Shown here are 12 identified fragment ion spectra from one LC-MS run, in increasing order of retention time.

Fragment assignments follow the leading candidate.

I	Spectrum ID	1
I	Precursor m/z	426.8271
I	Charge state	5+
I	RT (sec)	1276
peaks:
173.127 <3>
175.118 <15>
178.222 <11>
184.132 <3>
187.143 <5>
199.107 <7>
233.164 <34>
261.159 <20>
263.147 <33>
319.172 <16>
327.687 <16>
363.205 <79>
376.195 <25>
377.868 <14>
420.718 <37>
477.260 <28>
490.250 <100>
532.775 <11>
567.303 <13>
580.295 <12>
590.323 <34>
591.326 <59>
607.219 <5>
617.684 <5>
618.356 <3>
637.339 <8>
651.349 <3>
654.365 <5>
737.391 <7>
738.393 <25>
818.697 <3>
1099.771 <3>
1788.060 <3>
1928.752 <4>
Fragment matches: 175.118 y1, 654.365 y5, 327.687 y5++, 363.205 y6++, 420.718 y7++, 477.260 y8++, 263.147 b4++, 376.195 b6++, 490.250 b8++, 637.339 y5-NH3, 319.172 y5-NH3++, 567.303 y10-H2O++, 580.295 b10-H2O++, 199.107 PT internal
Leading candidate: RPRDPELDPTLDAPERPR - 0.90
Calculated monoisotopic mass: 2129.0978 Da | Error: +0.6 ppm | Matched intensity: 60%

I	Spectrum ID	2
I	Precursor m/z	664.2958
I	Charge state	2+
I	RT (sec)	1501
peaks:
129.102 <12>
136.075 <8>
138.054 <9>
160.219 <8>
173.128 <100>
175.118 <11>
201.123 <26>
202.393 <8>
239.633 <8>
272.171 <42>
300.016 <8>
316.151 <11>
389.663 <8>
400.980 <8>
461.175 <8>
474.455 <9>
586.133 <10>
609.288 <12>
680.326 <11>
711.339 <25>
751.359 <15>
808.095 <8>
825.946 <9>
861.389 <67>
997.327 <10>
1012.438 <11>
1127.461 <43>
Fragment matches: 609.288 y5, 680.326 y6, 751.359 y7, 1012.438 y9, 1127.461 y10, 201.123 b2, 316.151 b3, 129.102 y1-H2O, 173.128 a2
Leading candidate: TVDTC[Carbamidomethyl]AAEFDAK - 0.90
Calculated monoisotopic mass: 1326.5762 Da | Error: +0.7 ppm | Matched intensity: 48% | Protein: Carbamoyl phosphate synthase large chain (carB, A0QWS5)

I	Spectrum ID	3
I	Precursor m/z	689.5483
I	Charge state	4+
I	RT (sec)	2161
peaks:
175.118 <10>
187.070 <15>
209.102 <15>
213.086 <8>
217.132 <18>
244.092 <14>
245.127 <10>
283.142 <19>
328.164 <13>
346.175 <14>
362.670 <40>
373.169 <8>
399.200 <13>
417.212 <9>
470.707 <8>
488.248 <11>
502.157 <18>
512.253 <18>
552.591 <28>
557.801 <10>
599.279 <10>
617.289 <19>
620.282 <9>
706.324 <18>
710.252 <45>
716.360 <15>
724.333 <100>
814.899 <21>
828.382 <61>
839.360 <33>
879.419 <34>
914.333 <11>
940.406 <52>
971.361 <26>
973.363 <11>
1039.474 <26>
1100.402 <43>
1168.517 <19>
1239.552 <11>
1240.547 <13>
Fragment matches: 175.118 y1, 512.253 y4, 724.333 y6, 362.670 y6++, 839.360 y7, 940.406 y8, 470.707 y8++, 1039.474 y9, 1168.517 y10, 1239.552 y11, 620.282 y11++, 706.324 y13++, 828.382 y15++, 552.591 y15+++, 209.102 b2, 710.252 b6, 914.333 b8, 971.361 b9, 1100.402 b10, 187.070 GE internal, 213.086 PD internal, 217.132 PF-CO internal, 244.092 GGE internal, 245.127 PF internal, 328.164 PFT-H2O internal, 346.175 PFT internal, 373.169 TAAE internal, 417.212 PFTA internal, 488.248 PFTAA internal, 502.157 PDC[Carbamidomethyl]E internal, 617.289 PFTAAE internal, 1240.547 y11 iso1
Leading candidate: AHPDC[Carbamidomethyl]EFGGEPFTAAEVTDPDEHAR - 0.99
Calculated monoisotopic mass: 2754.1616 Da | Error: +0.9 ppm | Matched intensity: 85%

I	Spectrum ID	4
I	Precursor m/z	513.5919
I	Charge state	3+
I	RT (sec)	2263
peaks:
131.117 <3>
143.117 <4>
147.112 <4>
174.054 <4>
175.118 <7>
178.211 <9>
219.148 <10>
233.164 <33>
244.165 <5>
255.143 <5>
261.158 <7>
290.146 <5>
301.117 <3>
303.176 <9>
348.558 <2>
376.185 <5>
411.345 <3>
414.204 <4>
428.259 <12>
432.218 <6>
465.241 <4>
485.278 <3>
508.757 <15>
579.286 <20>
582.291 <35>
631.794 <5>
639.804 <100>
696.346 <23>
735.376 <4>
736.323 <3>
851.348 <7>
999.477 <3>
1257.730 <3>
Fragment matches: 175.118 y1, 428.259 y4, 465.241 y8++, 508.757 y9++, 582.291 y10++, 639.804 y11++, 696.346 y12++, 261.158 b2, 376.185 b3, 255.143 y2-NH3, 999.477 y9-NH3, 233.164 a2
Leading candidate: FLDFSTERDGVPR - 0.99
Calculated monoisotopic mass: 1537.7525 Da | Error: +0.9 ppm | Matched intensity: 69% | Protein: Long-chain-fatty-acid--AMP ligase FadD32 (fadD32, A0R618)

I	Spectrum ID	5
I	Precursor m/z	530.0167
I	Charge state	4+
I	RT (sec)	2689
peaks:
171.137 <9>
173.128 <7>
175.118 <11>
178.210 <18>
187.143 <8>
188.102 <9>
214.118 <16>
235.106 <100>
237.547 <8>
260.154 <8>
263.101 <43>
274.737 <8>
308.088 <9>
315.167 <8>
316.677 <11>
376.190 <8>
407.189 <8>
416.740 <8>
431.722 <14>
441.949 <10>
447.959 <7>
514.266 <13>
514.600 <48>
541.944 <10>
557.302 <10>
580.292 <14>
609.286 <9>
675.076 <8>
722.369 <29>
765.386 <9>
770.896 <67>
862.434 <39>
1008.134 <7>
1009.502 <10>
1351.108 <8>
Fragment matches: 175.118 y1, 765.386 y6, 862.434 y7, 431.722 y7++, 1009.502 y8, 722.369 y12++, 770.896 y13++, 514.266 y13+++, 263.101 b2, 316.677 y5-H2O++, 235.106 a2, 214.118 VN internal, 315.167 VNT internal
Leading candidate: DFVNTPPSHLFPDEFAKR - 0.90
Calculated monoisotopic mass: 2116.0378 Da | Error: -0.0 ppm | Matched intensity: 61% | Protein: Probable cytosol aminopeptidase (pepA, A0R069)

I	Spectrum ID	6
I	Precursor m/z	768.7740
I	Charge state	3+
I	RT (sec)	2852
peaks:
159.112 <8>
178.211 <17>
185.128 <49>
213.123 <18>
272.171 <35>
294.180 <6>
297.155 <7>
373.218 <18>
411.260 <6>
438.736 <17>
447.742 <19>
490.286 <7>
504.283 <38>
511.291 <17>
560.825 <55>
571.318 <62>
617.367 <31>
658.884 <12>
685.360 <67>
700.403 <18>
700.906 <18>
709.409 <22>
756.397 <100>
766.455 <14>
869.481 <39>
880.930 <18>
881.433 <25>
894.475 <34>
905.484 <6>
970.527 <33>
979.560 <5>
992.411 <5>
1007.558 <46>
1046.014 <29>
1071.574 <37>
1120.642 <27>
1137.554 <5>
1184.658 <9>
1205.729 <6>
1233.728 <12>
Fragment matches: 272.171 y2, 373.218 y3, 571.318 y5, 685.360 y6, 756.397 y7, 869.481 y8, 970.527 y9, 1071.574 y10, 1184.658 y11, 894.475 b10, 447.742 b10++, 1007.558 b11, 504.283 b11++, 1120.642 b12, 560.825 b12++, 1233.728 b13, 617.367 b13++, 438.736 b10-H2O++, 658.884 b14-H2O++, 709.409 b15-H2O++, 979.560 a11, 1205.729 a13, 185.128 AI internal, 297.155 PGAA internal
Leading candidate: VRPGAAPSSAILLTTLANPTTPR - 0.99
Calculated monoisotopic mass: 2303.2961 Da | Error: +1.8 ppm | Matched intensity: 78% | Protein: ESX-1 secretion system protein EccE1 (eccE1, A0QNL0)

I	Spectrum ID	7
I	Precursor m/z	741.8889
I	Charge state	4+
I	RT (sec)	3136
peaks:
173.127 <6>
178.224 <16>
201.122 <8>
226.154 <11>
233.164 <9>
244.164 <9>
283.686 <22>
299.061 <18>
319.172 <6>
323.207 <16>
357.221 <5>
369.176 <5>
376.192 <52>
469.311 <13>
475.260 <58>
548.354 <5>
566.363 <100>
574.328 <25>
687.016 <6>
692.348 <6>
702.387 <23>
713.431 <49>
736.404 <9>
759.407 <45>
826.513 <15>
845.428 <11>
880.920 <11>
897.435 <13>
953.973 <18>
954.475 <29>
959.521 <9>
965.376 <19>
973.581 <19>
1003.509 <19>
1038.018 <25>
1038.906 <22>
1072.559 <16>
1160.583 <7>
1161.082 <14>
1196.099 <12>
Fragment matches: 319.172 y3, 376.192 y4, 475.260 y5, 574.328 y6, 702.387 y8, 759.407 y9, 959.521 y11, 897.435 b16++, 953.973 b17++, 1003.509 b18++, 1160.583 b22++, 1196.099 b23++, 369.176 b4-H2O, 1038.018 b19-H2O++, 173.127 TV-CO internal, 201.122 TV internal, 954.475 b17++ iso1, 1161.082 b22++ iso1
Leading candidate: ADTVYC[Carbamidomethyl]LTPLHHQSGLLVSLGGAVVGGSR - 0.90
Calculated monoisotopic mass: 2963.5287 Da | Error: -0.8 ppm | Matched intensity: 48%

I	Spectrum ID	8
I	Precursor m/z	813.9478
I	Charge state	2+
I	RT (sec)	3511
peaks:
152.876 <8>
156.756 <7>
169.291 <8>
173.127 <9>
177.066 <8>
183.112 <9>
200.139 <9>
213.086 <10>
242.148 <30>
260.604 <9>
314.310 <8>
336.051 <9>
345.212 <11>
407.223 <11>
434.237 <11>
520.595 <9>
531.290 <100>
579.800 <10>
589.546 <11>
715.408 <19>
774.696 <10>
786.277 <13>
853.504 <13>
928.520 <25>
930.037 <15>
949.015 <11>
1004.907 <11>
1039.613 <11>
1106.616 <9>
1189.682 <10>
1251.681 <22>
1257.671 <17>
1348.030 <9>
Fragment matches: 434.237 y3, 531.290 y4, 715.408 y6, 928.520 y8, 1257.671 y11, 242.148 b3
Leading candidate: GALQTDINVALPWTK - 0.90
Calculated monoisotopic mass: 1625.8777 Da | Error: +2.1 ppm | Matched intensity: 42%
Apparently also in the isolation window: QVELIGRLPALPDSVGPALVAPTK (3+, m/z 814.48): 345.212 y3, 853.504 y9, 1039.613 y11, 1251.681 y13

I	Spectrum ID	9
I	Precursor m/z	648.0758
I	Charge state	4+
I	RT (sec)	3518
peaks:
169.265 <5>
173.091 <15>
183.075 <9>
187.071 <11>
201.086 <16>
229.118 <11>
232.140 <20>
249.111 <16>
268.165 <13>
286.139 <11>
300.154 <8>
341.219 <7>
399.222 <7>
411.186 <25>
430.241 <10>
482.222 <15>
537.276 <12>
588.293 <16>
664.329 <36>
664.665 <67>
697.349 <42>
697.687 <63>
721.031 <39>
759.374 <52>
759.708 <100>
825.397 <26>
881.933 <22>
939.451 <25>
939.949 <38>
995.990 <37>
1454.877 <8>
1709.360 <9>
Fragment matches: 232.140 y2, 537.276 y9++, 825.397 y14++, 881.933 y15++, 588.293 y15+++, 939.451 y16++, 995.990 y17++, 664.329 y17+++, 697.349 y18+++, 721.031 y19+++, 759.374 y20+++, 201.086 b2, 183.075 b2-H2O, 411.186 b4-H2O, 482.222 b5-H2O, 173.091 a2, 187.071 DA internal, 229.118 ID internal, 286.139 DAV internal, 300.154 AID internal, 399.222 IDAV internal, 664.665 y17+++ iso1, 697.687 y18+++ iso1, 759.708 y20+++ iso1, 939.949 y16++ iso1
Leading candidate: EAIDAVLDLEKMGMPFNRTPEGR - 0.90
Calculated monoisotopic mass: 2588.2727 Da | Error: +0.5 ppm | Matched intensity: 91% | Protein: Succinate dehydrogenase flavoprotein subunit (sdhA, I7FYK4)

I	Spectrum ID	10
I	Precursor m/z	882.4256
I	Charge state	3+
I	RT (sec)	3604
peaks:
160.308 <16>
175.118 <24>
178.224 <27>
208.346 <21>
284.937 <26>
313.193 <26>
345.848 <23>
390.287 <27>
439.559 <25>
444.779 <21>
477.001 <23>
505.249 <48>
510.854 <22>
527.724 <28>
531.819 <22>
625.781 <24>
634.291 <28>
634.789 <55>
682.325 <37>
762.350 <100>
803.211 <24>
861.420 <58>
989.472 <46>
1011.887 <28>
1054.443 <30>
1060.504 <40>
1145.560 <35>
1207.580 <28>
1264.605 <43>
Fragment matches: 175.118 y1, 505.249 y4, 634.291 y5, 762.350 y7, 861.420 y8, 989.472 y9, 1060.504 y10, 1207.580 y11, 1264.605 y12, 1054.443 b13
Leading candidate: APGSEGGSAPDGALTLGFAQVGAESGWR - 0.90
Calculated monoisotopic mass: 2644.2518 Da | Error: +1.2 ppm | Matched intensity: 47%

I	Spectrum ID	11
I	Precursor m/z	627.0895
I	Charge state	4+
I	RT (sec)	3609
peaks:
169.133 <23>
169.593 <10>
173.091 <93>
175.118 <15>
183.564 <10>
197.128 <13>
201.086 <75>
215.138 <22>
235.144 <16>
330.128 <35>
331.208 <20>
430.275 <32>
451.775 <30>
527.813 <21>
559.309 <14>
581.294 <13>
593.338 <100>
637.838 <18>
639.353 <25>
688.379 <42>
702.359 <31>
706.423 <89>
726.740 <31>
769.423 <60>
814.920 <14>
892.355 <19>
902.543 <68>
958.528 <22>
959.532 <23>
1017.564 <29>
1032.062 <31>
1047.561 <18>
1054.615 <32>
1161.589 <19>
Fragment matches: 175.118 y1, 331.208 y3, 430.275 y4, 593.338 y5, 706.423 y6, 902.543 y8, 451.775 y8++, 1017.564 y9, 958.528 y17++, 639.353 y17+++, 1032.062 y18++, 688.379 y18+++, 201.086 b2, 330.128 b3, 173.091 a2, 169.133 PV-CO internal, 197.128 PV internal
Leading candidate: AEELFSLLRDEGKDPVLYVVGR - 0.99
Calculated monoisotopic mass: 2504.3275 Da | Error: +0.6 ppm | Matched intensity: 67% | Protein: ATP synthase gamma chain (atpG, A0R201)

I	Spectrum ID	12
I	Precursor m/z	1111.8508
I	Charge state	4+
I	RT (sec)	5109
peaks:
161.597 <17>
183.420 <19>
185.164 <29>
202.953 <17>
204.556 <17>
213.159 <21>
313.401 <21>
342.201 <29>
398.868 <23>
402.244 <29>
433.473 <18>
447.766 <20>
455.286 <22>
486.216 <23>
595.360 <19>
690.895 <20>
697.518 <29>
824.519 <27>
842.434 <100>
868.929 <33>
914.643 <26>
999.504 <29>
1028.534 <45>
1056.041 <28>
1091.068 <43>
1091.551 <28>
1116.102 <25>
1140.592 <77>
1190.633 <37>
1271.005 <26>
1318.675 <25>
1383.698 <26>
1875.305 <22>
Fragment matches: 402.244 y3, 842.434 y7, 1028.534 y9, 868.929 y16++, 1091.068 y20++, 1140.592 y21++, 1318.675 y24++, 213.159 b2, 342.201 b3, 455.286 b4, 824.519 b7, 185.164 a2, 486.216 VEEQ internal
Leading candidate: LVELLKQPQYSPLAVEEQVVAIFLGTQGHLDSVPVEDVQR - 0.90
Calculated monoisotopic mass: 4443.3690 Da | Error: +1.2 ppm | Matched intensity: 52% | Protein: ATP synthase subunit alpha (atpA, A0R202)

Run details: The sample analysed here came from Mycolicibacterium smegmatis. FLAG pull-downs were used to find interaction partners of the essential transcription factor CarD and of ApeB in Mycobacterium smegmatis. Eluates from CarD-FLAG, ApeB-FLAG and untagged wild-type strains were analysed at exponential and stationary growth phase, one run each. Conditions of this sample: material: cells; genotype: ApeB-FLAG; treatment: anhydrotetracycline induction; dose: 10 ng/mL anhydrotetracycline; time: stationary phase (24 h); medium: Middlebrook 7H9 with 0.2% glycerol and 0.05% Tween 80; extract: anti-FLAG immunoprecipitation eluate. Protease: trypsin. The instrument in this experiment was Orbitrap Fusion Lumos; ions were fragmented by HCD.